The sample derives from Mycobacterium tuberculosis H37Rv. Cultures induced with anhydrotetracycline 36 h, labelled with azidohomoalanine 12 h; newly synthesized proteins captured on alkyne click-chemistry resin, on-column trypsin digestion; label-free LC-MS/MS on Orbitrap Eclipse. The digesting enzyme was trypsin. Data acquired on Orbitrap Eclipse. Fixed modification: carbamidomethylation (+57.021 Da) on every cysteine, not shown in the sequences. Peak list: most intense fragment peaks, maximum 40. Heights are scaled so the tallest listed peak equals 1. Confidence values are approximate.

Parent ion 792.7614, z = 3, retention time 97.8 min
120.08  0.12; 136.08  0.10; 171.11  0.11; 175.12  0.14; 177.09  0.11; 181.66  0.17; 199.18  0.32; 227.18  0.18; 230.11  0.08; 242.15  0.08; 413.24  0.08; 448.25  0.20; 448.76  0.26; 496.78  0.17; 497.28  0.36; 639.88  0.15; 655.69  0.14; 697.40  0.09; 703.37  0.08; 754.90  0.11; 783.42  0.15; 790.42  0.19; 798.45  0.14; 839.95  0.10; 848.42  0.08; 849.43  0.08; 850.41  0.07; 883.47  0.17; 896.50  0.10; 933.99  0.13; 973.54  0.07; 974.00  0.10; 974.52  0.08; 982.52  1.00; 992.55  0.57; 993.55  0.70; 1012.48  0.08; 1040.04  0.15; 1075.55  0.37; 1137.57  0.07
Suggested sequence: LLADPTSVADDFTRPGHVVPLR (prob. 99%)
PTMs: none
Theoretical neutral mass: 2375.2597 Da
Precursor mass error: +1.1 ppm
Residues whose order the peaks leave open: F12-L21
Fragment matches:
120.08  0.12 = F immonium; 136.08  0.10 = unassigned; 171.11  0.11 = int. VA; 175.12  0.14 = y1; 177.09  0.11 = unassigned; 181.66  0.17 = unassigned; 199.18  0.32 = a2; 227.18  0.18 = b2; 230.11  0.08 = unassigned; 242.15  0.08 = unassigned; 413.24  0.08 = b4; 448.25  0.20 = unassigned; 448.76  0.26 = unassigned; 496.78  0.17 = unassigned; 497.28  0.36 = unassigned; 639.88  0.15 = y11++; 655.69  0.14 = unassigned; 697.40  0.09 = y12++; 703.37  0.08 = unassigned; 754.90  0.11 = y13++; 783.42  0.15 = unassigned; 790.42  0.19 = y14++; 798.45  0.14 = unassigned; 839.95  0.10 = y15++; 848.42  0.08 = unassigned; 849.43  0.08 = unassigned; 850.41  0.07 = unassigned; 883.47  0.17 = y16++; 896.50  0.10 = unassigned; 933.99  0.13 = y17++; 973.54  0.07 = unassigned; 974.00  0.10 = y18-NH3++; 974.52  0.08 = unassigned; 982.52  1.00 = y18++; 992.55  0.57 = unassigned; 993.55  0.70 = unassigned; 1012.48  0.08 = unassigned; 1040.04  0.15 = y19++; 1075.55  0.37 = y20++; 1137.57  0.07 = unassigned